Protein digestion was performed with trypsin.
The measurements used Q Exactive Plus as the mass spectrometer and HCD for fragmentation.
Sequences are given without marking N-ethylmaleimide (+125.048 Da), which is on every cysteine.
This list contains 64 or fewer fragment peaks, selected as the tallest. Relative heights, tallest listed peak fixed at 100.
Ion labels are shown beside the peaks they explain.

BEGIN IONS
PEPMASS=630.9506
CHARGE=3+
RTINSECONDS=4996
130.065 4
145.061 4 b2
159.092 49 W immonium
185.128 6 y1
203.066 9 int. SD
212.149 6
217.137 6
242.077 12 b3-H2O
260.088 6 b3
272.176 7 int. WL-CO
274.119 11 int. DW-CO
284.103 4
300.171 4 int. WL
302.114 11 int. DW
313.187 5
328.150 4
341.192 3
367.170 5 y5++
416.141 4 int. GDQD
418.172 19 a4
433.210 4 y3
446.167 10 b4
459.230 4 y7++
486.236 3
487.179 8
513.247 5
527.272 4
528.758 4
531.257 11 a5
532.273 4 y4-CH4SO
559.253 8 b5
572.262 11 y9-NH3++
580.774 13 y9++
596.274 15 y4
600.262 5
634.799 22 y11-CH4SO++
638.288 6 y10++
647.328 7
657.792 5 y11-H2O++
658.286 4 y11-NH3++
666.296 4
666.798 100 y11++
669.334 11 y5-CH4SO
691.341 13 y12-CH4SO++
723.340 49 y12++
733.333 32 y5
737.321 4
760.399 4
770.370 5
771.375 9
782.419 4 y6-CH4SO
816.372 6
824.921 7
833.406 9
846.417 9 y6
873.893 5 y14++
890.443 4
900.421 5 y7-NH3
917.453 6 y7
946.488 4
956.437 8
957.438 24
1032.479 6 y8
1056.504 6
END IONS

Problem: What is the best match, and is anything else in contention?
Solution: GSDWLGDQDAIHYM[Oxidation]TR[Label:13C(6)15N(4)]
Probability correct: 0.99

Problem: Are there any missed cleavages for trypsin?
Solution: Missed sites: 0.